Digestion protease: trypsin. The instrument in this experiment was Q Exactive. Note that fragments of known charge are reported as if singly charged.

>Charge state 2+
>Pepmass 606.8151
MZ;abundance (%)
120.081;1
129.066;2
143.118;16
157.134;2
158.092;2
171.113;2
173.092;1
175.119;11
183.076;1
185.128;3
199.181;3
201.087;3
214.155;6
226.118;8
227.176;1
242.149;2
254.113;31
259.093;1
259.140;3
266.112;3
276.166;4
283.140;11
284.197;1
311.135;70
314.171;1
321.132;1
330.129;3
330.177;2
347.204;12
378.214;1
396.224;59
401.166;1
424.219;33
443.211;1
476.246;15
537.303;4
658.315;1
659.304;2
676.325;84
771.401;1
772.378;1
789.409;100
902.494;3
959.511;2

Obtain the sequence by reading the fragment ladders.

The precursor at m/z 606.8151 with charge 2+ has a neutral mass of 1211.616 Da.

The y series goes from the C-terminus, and its starting value is water plus a proton (19.018):
y1 175.119: +156.101 = R
y2 276.166: +101.047 = T
y3 347.204: +71.038 = A
y4 476.246: +129.042 = E
y6 676.325: +200.079 = a gap consistent with A + E
y7 789.409: +113.084 = L/I
y8 902.494: +113.085 = L/I
y9 959.511: +57.017 = G
Delta (MH+ - last y): 253.11 = residues left unassigned

Start at 1.007 (a proton) and follow the b series from the N-terminus:
b ion 183.076: +182.069 = residues left unassigned
b ion 254.113: +71.037 = A
b ion 311.135: +57.022 = G
b ion 424.219: +113.084 = L/I
b ion 537.303: +113.084 = L/I

Reading, N- to C-terminus: [182.069]AGLL[200.079]EATR (unresolved stretches are given as masses). Read L as L or I.

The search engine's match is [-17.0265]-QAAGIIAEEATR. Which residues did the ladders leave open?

182.069: [-17.0265]-QA, 182.069 by calculation
200.079: AE, 200.080 by calculation
Calculated mass 1211.615 Da; observed 1211.616 Da.

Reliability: 99%
Fragment ions: 789.409 y7, 676.325 y6, 311.135 b4, 396.224 a5, 424.219 b5, 254.113 b3, 143.118 int(GI-CO), 476.246 y4, 347.204 y3, 283.140 a4, 175.119 y1, 226.118 a3, 537.303 b6, 276.166 y2, 199.181 int(II-CO), 902.494 y8, 185.128 int(IA), 259.140 y2-NH3, 201.087 int(AE), 330.129 int(AEE), 158.092 y1-NH3, 959.511 y9, 242.149 int(AGI), 129.066 int(AG), 330.177 y3-NH3, 157.134 int(IA-CO), 171.113 int(GI), 659.304 y6-NH3, 183.076 b2, 314.171 int(IAE), 227.176 int(II), 443.211 int(IAEE), 771.401 y7-H2O, 173.092 int(AT), 658.315 y6-H2O, 772.378 y7-NH3, 284.197 int(GII), 401.166 int(AEEA), 259.093 int(EE)